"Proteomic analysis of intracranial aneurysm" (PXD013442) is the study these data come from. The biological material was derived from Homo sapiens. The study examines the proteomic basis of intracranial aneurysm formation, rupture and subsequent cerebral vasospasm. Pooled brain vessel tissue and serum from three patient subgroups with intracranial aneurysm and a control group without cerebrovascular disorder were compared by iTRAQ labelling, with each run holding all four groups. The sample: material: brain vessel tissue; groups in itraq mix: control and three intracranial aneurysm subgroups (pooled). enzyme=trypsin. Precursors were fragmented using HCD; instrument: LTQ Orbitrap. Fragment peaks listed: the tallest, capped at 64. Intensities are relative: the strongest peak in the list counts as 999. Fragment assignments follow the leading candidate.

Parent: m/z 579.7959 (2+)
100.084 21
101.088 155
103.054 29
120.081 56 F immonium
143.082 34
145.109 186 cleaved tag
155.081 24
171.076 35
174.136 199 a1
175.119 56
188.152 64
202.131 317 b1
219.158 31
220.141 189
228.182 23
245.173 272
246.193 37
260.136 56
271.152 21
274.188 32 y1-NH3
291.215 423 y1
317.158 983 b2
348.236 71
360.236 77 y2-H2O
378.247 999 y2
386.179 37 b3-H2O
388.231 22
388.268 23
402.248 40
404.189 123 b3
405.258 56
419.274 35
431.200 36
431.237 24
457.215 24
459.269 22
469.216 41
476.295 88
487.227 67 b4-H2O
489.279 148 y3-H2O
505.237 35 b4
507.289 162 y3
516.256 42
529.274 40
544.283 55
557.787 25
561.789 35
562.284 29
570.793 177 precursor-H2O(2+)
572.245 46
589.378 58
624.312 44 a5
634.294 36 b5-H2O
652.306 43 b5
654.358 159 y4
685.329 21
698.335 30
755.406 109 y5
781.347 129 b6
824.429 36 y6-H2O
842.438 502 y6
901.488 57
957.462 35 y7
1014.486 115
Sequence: [+144.1021]-GDSTFESK[+144.1021] (prob. 99%)
Mods: an iTRAQ 4-plex tag on the N-terminus and an iTRAQ 4-plex tag on K8
Formula: C44[13C]6H79N11[15N]2O18
Calculated mass: 1157.5808 Da
Precursor mass error: -3.1 ppm
Backbone bonds with an ion: 7 of 7
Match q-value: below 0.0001
Protein match: Fibrinogen alpha chain (FGA, P02671)
Species: Homo sapiens
Neutral mass: 1157.577 Da